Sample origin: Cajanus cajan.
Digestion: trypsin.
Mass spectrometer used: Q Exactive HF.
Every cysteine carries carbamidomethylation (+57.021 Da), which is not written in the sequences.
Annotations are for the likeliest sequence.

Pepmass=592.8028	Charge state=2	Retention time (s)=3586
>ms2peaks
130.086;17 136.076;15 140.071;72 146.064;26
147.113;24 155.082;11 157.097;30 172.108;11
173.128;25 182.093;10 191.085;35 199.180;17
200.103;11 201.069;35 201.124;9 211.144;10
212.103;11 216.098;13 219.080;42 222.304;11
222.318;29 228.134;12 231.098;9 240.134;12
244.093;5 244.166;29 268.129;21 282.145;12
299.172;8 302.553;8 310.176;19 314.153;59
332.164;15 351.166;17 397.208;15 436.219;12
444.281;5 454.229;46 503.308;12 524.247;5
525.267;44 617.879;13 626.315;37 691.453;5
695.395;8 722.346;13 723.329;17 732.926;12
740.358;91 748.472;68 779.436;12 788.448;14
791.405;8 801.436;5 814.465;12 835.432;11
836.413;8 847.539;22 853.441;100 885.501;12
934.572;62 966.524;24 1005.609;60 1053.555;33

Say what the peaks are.
y1: 147.113
y2: 310.176
y3: 397.208
y4: 454.229
y5: 525.267
y6: 626.315
y7: 740.358
y8: 853.441
y9: 966.524
y10: 1053.555
b2: 219.080
b3: 332.164
y1-NH3: 130.086
y4-H2O: 436.219
y7-H2O: 722.346
y7-NH3: 723.329
y8-H2O: 835.432
y8-NH3: 836.413
b2-H2O: 201.069
b3-H2O: 314.153
a2: 191.085
internal SI-CO: 173.128
internal SI: 201.124
internal NT: 216.098
internal LN: 228.134
imm Y: 136.076

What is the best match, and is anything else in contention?
  MSILNTAGSYK (confidence 0.99)

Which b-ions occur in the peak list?
b2 and b3.